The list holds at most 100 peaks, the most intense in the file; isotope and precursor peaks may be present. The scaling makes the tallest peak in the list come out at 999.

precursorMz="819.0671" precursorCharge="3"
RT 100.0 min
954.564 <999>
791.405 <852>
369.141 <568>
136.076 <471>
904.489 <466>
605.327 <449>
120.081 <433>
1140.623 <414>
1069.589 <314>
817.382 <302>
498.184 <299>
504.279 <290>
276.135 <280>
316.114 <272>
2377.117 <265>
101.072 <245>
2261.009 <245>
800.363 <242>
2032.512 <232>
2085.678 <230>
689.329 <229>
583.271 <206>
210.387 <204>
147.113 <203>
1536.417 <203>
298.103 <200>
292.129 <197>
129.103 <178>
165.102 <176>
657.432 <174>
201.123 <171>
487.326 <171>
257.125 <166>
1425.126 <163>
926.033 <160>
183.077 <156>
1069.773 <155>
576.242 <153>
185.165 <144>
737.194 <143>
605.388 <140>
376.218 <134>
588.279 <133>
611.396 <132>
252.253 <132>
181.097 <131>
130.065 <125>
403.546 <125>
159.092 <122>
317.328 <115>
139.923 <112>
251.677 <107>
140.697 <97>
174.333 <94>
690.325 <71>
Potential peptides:
1. FQANDIQYQGASDILWTQASAK: 90%
Formula: C109H163N29O36
Error: -0.8 ppm
Intensity explained: 41%
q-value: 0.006
From protein: Major royal jelly protein 9 (Mrjp9, A0A7M6W880)
Location: 285-306
Species: Apis mellifera
Measured neutral mass: 2454.179 Da
Order taken from the database: F1-Q2, A3-D5, Y8-I14, A19-A21
Identified fragments: 147.113 (y1) | 376.218 (y4) | 504.279 (y5) | 605.327 (y6) | 791.405 (y7) | 904.489 (y8) | 276.135 (b2) | 576.242 (b5) | 689.329 (b6) | 817.382 (b7) | 129.103 (y1-H2O) | 201.123 (y2-NH3) | 800.363 (b7-NH3) | 257.125 (internal QGA) | 101.072 (Imm-Q) | 120.081 (Imm-F) | 136.076 (Imm-Y) | 159.092 (Imm-W)

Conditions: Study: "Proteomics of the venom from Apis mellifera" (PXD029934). The sample was taken from Apis mellifera. Sample conditions: material: crude venom. Protease: trypsin. The peptides were measured on Q Exactive HF-X.